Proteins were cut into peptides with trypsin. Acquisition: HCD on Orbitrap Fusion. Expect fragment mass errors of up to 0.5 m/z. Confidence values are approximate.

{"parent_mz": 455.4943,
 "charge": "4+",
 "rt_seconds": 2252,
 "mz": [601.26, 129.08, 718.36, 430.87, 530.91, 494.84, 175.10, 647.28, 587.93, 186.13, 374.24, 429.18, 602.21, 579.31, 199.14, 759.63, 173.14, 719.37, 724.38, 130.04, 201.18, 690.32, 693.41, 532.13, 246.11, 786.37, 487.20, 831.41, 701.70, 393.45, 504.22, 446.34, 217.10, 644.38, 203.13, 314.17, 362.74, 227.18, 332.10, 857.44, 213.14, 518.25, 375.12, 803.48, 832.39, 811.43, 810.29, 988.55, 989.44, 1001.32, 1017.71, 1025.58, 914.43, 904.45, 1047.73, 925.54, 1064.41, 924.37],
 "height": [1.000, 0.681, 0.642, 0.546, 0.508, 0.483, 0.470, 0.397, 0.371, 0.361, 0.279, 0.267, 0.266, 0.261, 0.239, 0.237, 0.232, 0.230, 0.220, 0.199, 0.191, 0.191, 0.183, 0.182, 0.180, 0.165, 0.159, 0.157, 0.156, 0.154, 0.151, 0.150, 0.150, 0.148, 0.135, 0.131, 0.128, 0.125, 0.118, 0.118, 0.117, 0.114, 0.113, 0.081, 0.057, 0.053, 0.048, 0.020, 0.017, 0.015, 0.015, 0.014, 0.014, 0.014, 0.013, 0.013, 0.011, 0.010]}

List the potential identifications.
TRIFEAIMAGKPEEAR (prob. 0.99)

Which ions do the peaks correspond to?
| m/z | ion |
|---|---|
| 175.10 | y1 |
| 186.13 | b3++ |
| 246.11 | y2 |
| 375.12 | y3 |
| 429.18 | y8++ |
| 487.20 | y4-NH3 |
| 494.84 | y9++ |
| 504.22 | y4 |
| 518.25 | b4 |
| 601.26 | y5 |
| 602.21 | y5 iso1 |
| 647.28 | b5 |
| 690.32 | a6 |
| 718.36 | b6 |
| 719.37 | b6 iso1 |
| 786.37 | y7 |
| 803.48 | a7 |
| 831.41 | b7 |
| 832.39 | b7 iso1 |
| 857.44 | y8 |
| 988.55 | y9 |

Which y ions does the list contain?
y1, y2, y3, y4, y5, y7, y8 and y9.

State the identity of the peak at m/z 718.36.
mz=718.36; ion=b6; description=the first 6 residues (TRIFEA), charge 1+